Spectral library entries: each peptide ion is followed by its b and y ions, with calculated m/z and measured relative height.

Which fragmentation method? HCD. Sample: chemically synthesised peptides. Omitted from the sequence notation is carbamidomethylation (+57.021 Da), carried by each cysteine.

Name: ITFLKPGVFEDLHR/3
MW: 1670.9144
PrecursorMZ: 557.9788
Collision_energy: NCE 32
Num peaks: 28
156.593 1 y2²⁺
175.119 7 y1
213.135 1 y3²⁺
215.139 15 b2
270.648 1 y4²⁺
312.178 4 y2
335.169 1 y5²⁺
362.207 8 b3
408.704 5 y6²⁺
425.262 12 y3
458.238 1 y7²⁺
475.292 1 b4
535.275 23 y9²⁺
540.289 10 y4
599.322 34 y10²⁺
655.864 9 y11²⁺
669.331 11 y5
729.399 28 y12²⁺
779.922 35 y13²⁺
816.400 14 y6
856.529 2 b8
915.468 2 y7
972.490 8 y8
1003.598 1 b9
1069.542 100 y9
1197.637 5 y10
1247.667 1 b11
1310.722 1 y11

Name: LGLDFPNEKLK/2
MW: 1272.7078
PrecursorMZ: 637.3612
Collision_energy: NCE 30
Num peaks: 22
147.113 12 y1
171.113 18 b2
260.197 8 y2
284.197 10 b3
364.719 4 y6²⁺
388.292 8 y3
399.224 30 b4
438.253 18 y7²⁺
495.766 8 y8²⁺
517.334 2 y4
546.292 8 b5
552.308 20 y9²⁺
564.308 3 b10²⁺
580.819 40 y10²⁺
631.377 6 y5
728.430 100 y6
875.499 50 y7
990.525 57 y8
1014.525 5 b9
1103.609 7 y9
1127.609 5 b10
1160.631 17 y10

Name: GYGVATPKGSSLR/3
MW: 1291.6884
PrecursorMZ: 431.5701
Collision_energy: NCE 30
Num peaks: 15
175.119 7 y1
221.092 20 b2
278.114 9 b3
324.195 8 y6²⁺
372.722 45 y7²⁺
423.246 19 y8²⁺
458.764 12 y9²⁺
462.267 3 y4
508.298 8 y10²⁺
519.289 35 y5
536.809 100 y11²⁺
647.383 12 y6
744.436 73 y7
845.484 10 y8
916.521 12 y9

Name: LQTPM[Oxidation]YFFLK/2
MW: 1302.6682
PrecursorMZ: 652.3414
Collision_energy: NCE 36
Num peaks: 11
147.113 33 y1
242.150 100 b2
260.197 21 y2
343.198 15 b3
407.265 25 y3
481.246 15 y7²⁺
554.334 18 y4
717.397 21 y5
864.432 7 y6
961.485 26 y7
1062.533 14 y8